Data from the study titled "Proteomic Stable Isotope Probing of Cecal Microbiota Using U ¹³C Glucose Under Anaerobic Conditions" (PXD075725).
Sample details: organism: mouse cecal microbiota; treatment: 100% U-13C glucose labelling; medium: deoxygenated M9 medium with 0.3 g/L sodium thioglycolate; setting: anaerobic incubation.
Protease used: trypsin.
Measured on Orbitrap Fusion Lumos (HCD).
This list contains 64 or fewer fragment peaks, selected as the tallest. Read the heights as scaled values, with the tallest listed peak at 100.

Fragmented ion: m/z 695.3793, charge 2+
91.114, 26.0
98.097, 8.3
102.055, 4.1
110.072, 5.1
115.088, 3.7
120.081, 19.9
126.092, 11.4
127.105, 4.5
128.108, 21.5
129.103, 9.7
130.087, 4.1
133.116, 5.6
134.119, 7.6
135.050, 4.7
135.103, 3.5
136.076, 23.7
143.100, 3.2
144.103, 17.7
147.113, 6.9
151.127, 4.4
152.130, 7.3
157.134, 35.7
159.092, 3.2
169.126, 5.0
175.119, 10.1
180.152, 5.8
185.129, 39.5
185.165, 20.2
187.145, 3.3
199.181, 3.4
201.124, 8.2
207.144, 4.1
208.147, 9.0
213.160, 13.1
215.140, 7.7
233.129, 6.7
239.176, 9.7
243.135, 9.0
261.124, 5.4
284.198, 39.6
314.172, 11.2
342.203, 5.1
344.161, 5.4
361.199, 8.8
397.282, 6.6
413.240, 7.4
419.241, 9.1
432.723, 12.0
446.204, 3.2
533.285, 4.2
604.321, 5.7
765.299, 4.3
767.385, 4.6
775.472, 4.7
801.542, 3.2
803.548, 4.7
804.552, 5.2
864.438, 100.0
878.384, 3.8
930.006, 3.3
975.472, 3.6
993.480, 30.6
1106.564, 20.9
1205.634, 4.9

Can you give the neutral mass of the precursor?
1388.744 Da, from (m/z − 1.00728) × 2.

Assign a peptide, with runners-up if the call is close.
ALVIEPYANPFR
Chance of being right: 0.99
Other possibilities: none close

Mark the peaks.
immonium E 102.055
immonium F 120.081
immonium Y 136.076
a2 157.134
y1 175.119
b2 185.129
int. LV-CO 185.165
int. LV 213.160
int. IE-CO 215.140
int. PY-CO 233.129
int. IE 243.135
int. PY 261.124
b3 284.198
int. VIE 342.203
b4 397.282
y3 419.241
y7²⁺ 432.723
int. PYAN 446.204
y4 533.285
y5 604.321
y6 767.385
y7 864.438
y8-H2O 975.472
y8 993.480
y9 1106.564
y10 1205.634

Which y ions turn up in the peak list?
y1, y3, y4, y5, y6, y7, y8, y9 and y10.

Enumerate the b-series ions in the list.
b2, b3 and b4.